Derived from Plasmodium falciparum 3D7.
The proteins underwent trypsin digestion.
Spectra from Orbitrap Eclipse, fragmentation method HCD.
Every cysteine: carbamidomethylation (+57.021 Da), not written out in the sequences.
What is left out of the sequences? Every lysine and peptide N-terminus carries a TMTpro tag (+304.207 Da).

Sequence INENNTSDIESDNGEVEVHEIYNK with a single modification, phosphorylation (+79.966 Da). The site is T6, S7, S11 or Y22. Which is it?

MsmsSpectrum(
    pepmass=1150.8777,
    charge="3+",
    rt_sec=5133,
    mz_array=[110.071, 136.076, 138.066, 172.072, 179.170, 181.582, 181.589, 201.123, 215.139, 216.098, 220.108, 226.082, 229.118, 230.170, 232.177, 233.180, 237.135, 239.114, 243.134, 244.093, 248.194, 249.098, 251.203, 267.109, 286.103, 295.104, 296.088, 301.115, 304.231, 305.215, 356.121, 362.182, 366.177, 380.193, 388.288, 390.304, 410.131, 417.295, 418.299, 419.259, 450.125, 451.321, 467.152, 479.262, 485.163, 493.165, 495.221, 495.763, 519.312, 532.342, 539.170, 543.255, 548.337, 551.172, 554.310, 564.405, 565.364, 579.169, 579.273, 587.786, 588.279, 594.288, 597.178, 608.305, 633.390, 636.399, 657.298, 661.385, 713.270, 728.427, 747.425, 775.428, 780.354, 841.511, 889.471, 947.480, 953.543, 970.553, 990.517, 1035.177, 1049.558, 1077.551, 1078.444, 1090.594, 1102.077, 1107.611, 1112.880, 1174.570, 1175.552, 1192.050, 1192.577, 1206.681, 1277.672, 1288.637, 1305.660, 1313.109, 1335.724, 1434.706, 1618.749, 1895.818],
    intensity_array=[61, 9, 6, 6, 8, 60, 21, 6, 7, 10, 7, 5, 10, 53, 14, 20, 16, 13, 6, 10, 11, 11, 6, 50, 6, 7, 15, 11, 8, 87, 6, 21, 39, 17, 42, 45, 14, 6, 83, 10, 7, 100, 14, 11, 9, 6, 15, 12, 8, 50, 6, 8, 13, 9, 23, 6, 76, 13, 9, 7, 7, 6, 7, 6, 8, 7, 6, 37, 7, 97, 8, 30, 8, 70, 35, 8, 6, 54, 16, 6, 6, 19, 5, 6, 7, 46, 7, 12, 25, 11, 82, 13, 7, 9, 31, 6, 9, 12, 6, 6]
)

Judged by b7 at 1077.551, b8 at 1192.577 and b9 at 1305.660, the fit is to S11 and not to S7. b7 at 1077.551, b8 at 1192.577 and b9 at 1305.660 can be matched with the modification on S11, but not with it on T6. The assignment to S11 agrees with y3 at 728.427, y4 at 841.511 and y5 at 970.553, while the assignment to Y22 does not. Modification site S11, peptide INENNTSDIES[Phospho]DNGEVEVHEIYNK.

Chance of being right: 0.99
Fragment annotation: imm H 110.071, imm Y 136.076, NG internal 172.072, DI-CO internal 201.123, IE-CO internal 215.139, NT internal 216.098, NE-H2O internal 226.082, DI internal 229.118, VH internal 237.135, HE-CO internal 239.114, IE internal 243.134, NE internal 244.093, HE-H2O internal 249.098, HE internal 267.109, NGE internal 301.115, cleaved tag 305.215, HEI-H2O internal 362.182, EVH internal 366.177, HEI internal 380.193, a1 390.304, IES[Phospho] internal 410.131, b1 418.299, y1 451.321, VHEI internal 479.262, EVHE internal 495.221, b2 532.342, HEIY internal 543.255, y2-NH3 548.337, y6(2+) 554.310, y2 565.364, a3 633.390, b3 661.385, y3 728.427, b4 775.428, y4 841.511, b5 889.471, y5 970.553, b6 990.517, a7 1049.558, b7 1077.551, y6-NH3 1090.594, y6 1107.611, b8-H2O 1174.570, b8-NH3 1175.552, b19-H3PO4(2+) 1192.050, b8 1192.577, y7 1206.681, a9 1277.672, b9-NH3 1288.637, b9 1305.660, b21-H3PO4(2+) 1313.109, y8 1335.724, b10 1434.706, b12-H3PO4 1618.749